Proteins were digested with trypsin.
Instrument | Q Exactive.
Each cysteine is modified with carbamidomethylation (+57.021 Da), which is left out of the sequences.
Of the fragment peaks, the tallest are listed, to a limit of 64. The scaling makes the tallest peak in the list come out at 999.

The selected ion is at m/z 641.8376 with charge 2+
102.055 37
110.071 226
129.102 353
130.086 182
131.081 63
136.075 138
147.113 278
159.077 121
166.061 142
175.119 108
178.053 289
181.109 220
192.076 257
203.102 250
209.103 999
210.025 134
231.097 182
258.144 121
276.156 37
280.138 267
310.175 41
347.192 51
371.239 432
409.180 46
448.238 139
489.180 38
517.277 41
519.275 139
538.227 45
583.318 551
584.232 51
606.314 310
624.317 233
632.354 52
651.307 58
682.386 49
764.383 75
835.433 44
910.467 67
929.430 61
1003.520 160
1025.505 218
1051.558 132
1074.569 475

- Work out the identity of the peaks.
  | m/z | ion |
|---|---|
| 147.113 | y1 +K |
| 276.156 | y2 +E |
| 347.192 | y3 +A |
| 448.238 | y4 +T |
| 519.275 | y5 +A |
| 632.354 | y6 +L |
| 1003.520 | y9 +EEL |
| 1074.569 | y10 +A |
| 606.314 | y11++ +H |
| 209.103 | b2 +AH |
| 280.138 | b3 +A |
| 409.180 | b4 +E |
| 538.227 | b5 +E |
| 651.307 | b6 +L |
| 764.383 | b7 +L |
| 835.433 | b8 +A |
| 129.102 | y1-H2O |
| 130.086 | y1-NH3 |
| 258.144 | y2-H2O |
| 181.109 | a2 |
| 102.055 | immonium E |
| 110.071 | immonium H |

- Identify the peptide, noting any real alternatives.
  AHAEELLATAEK (secure, 99%)

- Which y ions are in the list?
  y1, y2, y3, y4, y5, y6, y9, y10 and y11.

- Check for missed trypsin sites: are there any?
  No site was missed.